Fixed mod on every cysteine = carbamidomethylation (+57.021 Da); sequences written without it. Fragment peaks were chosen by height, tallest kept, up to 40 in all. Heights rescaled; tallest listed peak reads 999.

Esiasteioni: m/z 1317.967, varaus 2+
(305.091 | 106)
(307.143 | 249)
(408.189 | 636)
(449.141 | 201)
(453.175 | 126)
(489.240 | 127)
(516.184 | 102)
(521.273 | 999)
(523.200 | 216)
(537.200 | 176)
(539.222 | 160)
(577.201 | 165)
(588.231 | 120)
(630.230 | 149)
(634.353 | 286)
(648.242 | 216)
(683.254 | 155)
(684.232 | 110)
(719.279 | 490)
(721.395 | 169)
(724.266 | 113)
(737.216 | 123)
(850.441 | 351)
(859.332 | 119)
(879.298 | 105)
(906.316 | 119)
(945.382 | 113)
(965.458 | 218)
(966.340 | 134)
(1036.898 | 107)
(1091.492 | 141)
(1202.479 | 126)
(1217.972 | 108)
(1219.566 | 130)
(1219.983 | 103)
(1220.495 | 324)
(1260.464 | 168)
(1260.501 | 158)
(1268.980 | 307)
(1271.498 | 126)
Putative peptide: GGSCSQAACS[+79.9663]NSAQGS[+79.9663]DESLITCK (low, 55%) / GGSCSQAACSNS[+79.9663]AQGS[+79.9663]DESLITCK (low, 40%)
From protein: HLA class I histocompatibility antigen, C alpha chain (HLA-C, P10321)
Location: 342-365
Neutral mass: 2633.919 Da
Ions assigned (best match): 307.143: y2, 408.189: y3, 521.273: y4, 634.353: y5, 721.395: y6, 850.441: y7, 965.458: y8, 449.141: b5, 577.201: b6, 648.242: b7, 719.279: b8, 879.298: b9, 1091.492: y10-98, 1219.566: y11-98, 945.382: y17-98^2+, 630.230: b7-18, 1268.980: precursor-98^2+, 305.091: int(GSC)

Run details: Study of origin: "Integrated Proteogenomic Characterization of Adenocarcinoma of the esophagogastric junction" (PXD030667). The sample derives from Homo sapiens. For digestion, trypsin was used. Acquisition instrument: autoflex.